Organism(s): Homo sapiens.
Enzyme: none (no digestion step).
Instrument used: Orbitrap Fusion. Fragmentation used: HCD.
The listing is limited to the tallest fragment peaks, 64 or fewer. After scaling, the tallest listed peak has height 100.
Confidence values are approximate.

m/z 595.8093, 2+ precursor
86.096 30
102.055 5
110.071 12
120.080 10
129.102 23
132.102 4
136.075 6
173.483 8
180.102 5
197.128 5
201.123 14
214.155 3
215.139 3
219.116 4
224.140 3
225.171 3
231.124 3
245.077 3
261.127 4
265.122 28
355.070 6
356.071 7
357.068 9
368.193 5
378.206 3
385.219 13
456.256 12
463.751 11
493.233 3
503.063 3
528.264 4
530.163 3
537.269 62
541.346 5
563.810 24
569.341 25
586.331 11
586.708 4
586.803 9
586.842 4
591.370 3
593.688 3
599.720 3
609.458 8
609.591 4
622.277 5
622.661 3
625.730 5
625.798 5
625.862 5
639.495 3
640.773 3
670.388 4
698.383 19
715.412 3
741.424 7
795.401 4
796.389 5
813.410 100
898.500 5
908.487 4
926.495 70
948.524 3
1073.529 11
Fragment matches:
y2+ +M[Oxidation]V: 265.122
y3+ +L: 378.206
y4+ +D: 493.233
y5+ +E: 622.277
b3+ +RLD: 385.219
b4+ +A: 456.256
b5+ +I: 569.341
b6+ +E: 698.383
b7+ +D: 813.410
b8+ +L: 926.495
b8++: 463.751
b9+ +M[Oxidation]: 1073.529
b9++: 537.269
y2-CH4SO+: 201.123
b3-NH3+: 368.193
b7-H2O+: 795.401
b7-NH3+: 796.389
b8-H2O+: 908.487
b9-H2O++: 528.264
a5+: 541.346
a6+: 670.388
a8+: 898.500
precursor-CH4SO++: 563.810
precursor-H2O++: 586.803
internal-ED: 245.077
internal-LM[Oxidation]: 261.127
Imm-L/I: 86.096
Imm-E: 102.055
Putative peptide: RLDAIEDLM[Oxidation]V - confident
Calculated mass: 1189.6013 Da; Precursor mass error: +2.3 ppm; Bond coverage: 7 of 9; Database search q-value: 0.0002; Measured neutral mass: 1189.604 Da; Order taken from the database: R1-D3